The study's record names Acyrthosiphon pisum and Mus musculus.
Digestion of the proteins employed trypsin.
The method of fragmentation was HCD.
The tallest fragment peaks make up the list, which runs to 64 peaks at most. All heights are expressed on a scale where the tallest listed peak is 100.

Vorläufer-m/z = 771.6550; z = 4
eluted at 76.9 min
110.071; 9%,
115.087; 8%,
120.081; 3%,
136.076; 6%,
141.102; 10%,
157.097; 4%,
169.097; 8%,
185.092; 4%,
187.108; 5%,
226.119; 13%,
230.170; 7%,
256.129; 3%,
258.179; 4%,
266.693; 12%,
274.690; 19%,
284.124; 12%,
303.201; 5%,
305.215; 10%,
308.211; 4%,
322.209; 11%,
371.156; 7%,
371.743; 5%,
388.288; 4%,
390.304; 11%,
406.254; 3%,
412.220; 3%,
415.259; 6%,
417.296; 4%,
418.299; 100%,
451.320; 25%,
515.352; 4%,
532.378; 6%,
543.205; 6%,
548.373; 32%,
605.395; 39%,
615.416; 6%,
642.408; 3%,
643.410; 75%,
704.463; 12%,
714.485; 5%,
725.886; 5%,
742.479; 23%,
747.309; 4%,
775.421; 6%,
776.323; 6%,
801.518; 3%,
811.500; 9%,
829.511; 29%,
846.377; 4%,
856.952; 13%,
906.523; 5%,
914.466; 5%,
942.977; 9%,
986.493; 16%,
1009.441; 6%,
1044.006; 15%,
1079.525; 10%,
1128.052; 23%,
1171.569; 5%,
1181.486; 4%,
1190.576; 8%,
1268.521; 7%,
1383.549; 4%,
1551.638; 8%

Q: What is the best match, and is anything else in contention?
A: [TMTpro]-LPQVSPADSGDYVC[Carbamidomethyl]RVESDVGPK[TMTpro], 99%

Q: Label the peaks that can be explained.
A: 136.076 Y immonium | 141.102 internal PA-CO | 157.097 internal VG | 169.097 internal PA | 185.092 internal SP | 187.108 internal VS | 226.119 internal PQ | 256.129 internal SPA | 274.690 y2^2 | 284.124 internal PAD | 303.201 y3^2 | 305.215 tag ion | 371.156 internal SPAD | 390.304 a1 | 412.220 internal PQVS | 418.299 b1 | 451.320 y1 | 515.352 b2 | 543.205 internal PADSGD | 548.373 y2 | 605.395 y3 | 615.416 a3 | 643.410 b3 | 704.463 y4 | 714.485 a4 | 725.886 y10^2 | 742.479 b4 | 775.421 y11^2 | 801.518 a5 | 811.500 b5-H2O | 829.511 b5 | 856.952 y12^2 | 906.523 y6 | 914.466 y13^2 | 942.977 y14^2 | 986.493 y15^2 | 1044.006 y16^2 | 1079.525 y17^2 | 1128.052 y18^2 | 1171.569 y19^2 | 1190.576 b19^2

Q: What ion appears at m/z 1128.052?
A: m/z: 1128.052 | Ion: y18^2 | Description: the last 18 residues (PADSGDYVCRVESDVGPK), charge 2+

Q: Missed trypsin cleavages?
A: Cleavage was missed after R15, for a total of 1.